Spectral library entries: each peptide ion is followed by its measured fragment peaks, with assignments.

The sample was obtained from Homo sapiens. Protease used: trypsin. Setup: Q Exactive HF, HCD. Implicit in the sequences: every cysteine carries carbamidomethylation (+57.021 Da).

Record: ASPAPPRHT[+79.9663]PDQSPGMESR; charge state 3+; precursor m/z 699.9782
(129.103) 20; (131.082) 18 (a2); (136.062) 8; (141.103) 25 (internal PA-CO); (147.113) 7; (159.077) 20 (b2); (169.097) 36 (internal PA); (175.119) 5 (y1); (200.140) 8; (213.149) 10;
(238.119) 19 (b3-H2O); (256.130) 16 (b3); (262.151) 20 (y2); (278.150) 6; (286.159) 6; (299.171) 9 (a4); (327.167) 14 (b4); (338.658) 8 (y6^2+); (370.204) 8; (441.187) 7;
(525.232) 12 (internal PDQSP); (552.244) 18 (y10^2+); (558.600) 11; (558.933) 18; (571.310) 10; (585.591) 5; (591.259) 60; (591.593) 88; (593.296) 8; (614.630) 20;
(614.964) 30; (615.271) 11; (641.284) 6; (641.950) 6; (647.289) 100 (y17^3+); (651.294) 11; (658.784) 5; (661.319) 9; (667.320) 12 (prec-H3PO4^3+); (667.654) 17 (prec-H3PO4^3+ iso1);
(669.287) 7 (internal PPRHT[+79.9663]); (676.307) 27 (y6); (680.717) 11; (680.917) 7; (693.974) 14 (prec-H2O^3+); (739.401) 12; (763.340) 13 (y7); (788.869) 6 (y14-H3PO4^2+); (837.396) 47 (y15-H3PO4^2+); (837.857) 11 (y14^2+);
(872.913) 12 (y16-H3PO4^2+); (877.878) 5 (y15-NH3^2+); (886.384) 82 (y15^2+); (891.400) 22 (y8); (897.469) 8 (b9-H3PO4); (921.441) 19 (y17-H3PO4^2+); (921.901) 10 (y16^2+); (922.402) 15 (y16^2+ iso1); (970.430) 24 (y17^2+); (970.932) 32 (y17^2+ iso1);
(1103.480) 28 (y10); (1122.459) 5; (1219.509) 6; (1227.736) 5
Confidence in the match: 99%

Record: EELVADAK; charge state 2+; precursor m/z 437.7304
(110.060) 9; (110.072) 20; (112.051) 15; (120.081) 30; (129.103) 58 (y1-H2O); (130.087) 17 (y1-NH3); (136.062) 76; (136.076) 8; (139.087) 8; (141.066) 34;
(147.113) 35 (y1); (159.077) 20; (167.082) 16; (169.134) 6; (173.129) 7; (175.087) 9; (175.119) 15; (185.165) 17; (187.072) 15; (187.145) 22;
(195.077) 17; (196.109) 16; (211.108) 7; (213.087) 16; (213.160) 8; (215.139) 11; (216.134) 7; (217.097) 12; (218.150) 73 (y2); (231.098) 30 (a2);
(234.124) 51; (241.082) 25 (b2-H2O); (244.166) 32; (259.093) 19 (b2); (286.140) 11 (internal VAD); (302.706) 11; (308.687) 9 (y6^2+); (313.187) 6; (326.171) 15; (333.177) 20 (y3);
(354.167) 26 (b3-H2O); (370.209) 10; (379.682) 8; (383.216) 8; (388.689) 45; (404.215) 100 (y4); (414.235) 8; (420.663) 13; (425.240) 8; (466.242) 7;
(471.257) 9; (503.283) 71 (y5); (512.213) 7; (515.283) 9; (553.274) 20; (562.304) 16; (571.309) 17; (595.320) 7; (613.260) 34; (616.367) 43 (y6);
(691.318) 22; (810.446) 7; (811.447) 8; (812.452) 13
Confidence in the match: 99%